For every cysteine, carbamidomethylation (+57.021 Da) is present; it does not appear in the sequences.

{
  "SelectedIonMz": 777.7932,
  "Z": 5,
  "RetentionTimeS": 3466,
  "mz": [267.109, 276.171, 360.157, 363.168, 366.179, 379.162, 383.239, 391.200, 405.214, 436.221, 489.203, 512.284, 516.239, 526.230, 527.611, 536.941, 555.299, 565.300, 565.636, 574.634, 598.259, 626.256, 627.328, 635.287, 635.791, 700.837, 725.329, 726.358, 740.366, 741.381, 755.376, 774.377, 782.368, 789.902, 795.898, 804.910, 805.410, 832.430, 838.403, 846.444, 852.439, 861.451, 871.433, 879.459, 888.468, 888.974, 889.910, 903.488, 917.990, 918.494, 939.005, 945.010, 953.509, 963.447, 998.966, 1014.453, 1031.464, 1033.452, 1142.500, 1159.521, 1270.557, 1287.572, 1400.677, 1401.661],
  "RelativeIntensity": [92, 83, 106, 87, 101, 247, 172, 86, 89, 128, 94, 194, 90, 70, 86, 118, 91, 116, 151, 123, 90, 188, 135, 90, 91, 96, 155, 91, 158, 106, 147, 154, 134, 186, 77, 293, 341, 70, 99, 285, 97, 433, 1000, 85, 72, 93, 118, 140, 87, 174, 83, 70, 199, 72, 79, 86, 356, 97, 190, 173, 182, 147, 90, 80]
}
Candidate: FKDLGEEHFK[Hex]GLVLIAFSQYLQQCPFDEHVK (prob. 65%)
Neutral mass: 3883.930 Da
Annotated peaks:
mz,ion
267.11,internal-EH
276.17,b2
360.16,internal-PFD
363.17,internal-FSQ
366.18,internal-EHV
379.16,internal-SQY
383.24,y3
391.20,b3
405.21,internal-QYL
436.22,y7^2
489.20,internal-PFDE
512.28,y4
516.24,y8^2
526.23,internal-FSQY
626.26,internal-PFDEH
635.29,y10-H2O^2
635.79,y10-H2O^2 13C
700.84,y11^2
725.33,internal-PFDEHV
774.38,y6
782.37,y12^2
871.43,y7
879.46,b14-H2O^2
888.47,b14^2
888.97,b14^2 13C
889.91,y14^2
945.01,b15^2
963.45,y15^2
998.97,y16^2
1031.46,y8
1142.50,y9-NH3
1159.52,y9
1270.56,y10-NH3
1287.57,y10
1400.68,y11

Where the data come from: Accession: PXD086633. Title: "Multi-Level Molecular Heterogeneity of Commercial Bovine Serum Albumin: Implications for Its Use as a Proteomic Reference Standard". The sample originates from Bos taurus. The sample: material: commercial serum albumin preparation; commercial source: VWR; extract: reduced, carbamidomethylated, trypsin digest. Digest: trypsin. The measurements used Q Exactive as the mass spectrometer and HCD for fragmentation.